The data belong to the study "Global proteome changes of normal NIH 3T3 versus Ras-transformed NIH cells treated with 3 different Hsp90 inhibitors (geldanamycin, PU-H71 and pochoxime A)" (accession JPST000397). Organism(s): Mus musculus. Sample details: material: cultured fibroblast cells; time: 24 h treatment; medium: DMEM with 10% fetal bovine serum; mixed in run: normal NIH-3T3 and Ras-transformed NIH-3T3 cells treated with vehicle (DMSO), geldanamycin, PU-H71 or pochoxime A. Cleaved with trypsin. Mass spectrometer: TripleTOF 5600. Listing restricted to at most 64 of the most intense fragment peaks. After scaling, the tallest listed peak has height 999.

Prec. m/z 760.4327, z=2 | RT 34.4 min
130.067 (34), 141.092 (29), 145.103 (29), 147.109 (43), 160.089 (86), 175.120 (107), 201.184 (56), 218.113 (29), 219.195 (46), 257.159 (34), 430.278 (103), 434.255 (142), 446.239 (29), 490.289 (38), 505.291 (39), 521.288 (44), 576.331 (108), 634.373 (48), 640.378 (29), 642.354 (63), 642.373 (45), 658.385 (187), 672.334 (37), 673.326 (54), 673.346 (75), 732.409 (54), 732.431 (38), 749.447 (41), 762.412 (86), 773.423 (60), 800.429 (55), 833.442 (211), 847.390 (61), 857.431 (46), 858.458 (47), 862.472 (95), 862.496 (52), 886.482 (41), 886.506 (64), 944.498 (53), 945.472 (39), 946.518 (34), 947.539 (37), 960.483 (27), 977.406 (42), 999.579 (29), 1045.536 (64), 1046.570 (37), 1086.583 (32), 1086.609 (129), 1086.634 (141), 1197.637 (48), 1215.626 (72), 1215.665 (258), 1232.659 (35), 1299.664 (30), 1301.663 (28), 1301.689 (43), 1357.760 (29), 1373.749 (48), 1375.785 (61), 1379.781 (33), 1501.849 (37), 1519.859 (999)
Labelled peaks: 175.120 -> y1 +R, 430.278 -> y4 +GVV, 658.385 -> y6 +VE, 773.423 -> y7 +D, 886.506 -> y8 +I, 999.579 -> y9 +I, 1086.609 -> y10 +S, 434.255 -> b1 +[+304.2054]-E, 521.288 -> b2 +S, 634.373 -> b3 +I, 862.472 -> b5 +ID, 257.159 -> y2-NH3, 640.378 -> y6-H2O, 1519.859 -> parent
Peptide: [+304.2054]-ESIIDVEGVVR [99%]
PTMs: an iTRAQ 8-plex tag on the N-terminus | Molecular formula: C59[13C]7H114N17[15N]O22 | Theoretical neutral mass: 1518.8560 Da | Error: -3.4 ppm | Source protein: Aspartate--tRNA ligase, cytoplasmic (Dars1, Q922B2) | Residues: 111-121 | Protein's organism: Mus musculus | Observed mass: 1518.851 Da | Order not fixed by the main ion series: V6-E7, G8-V10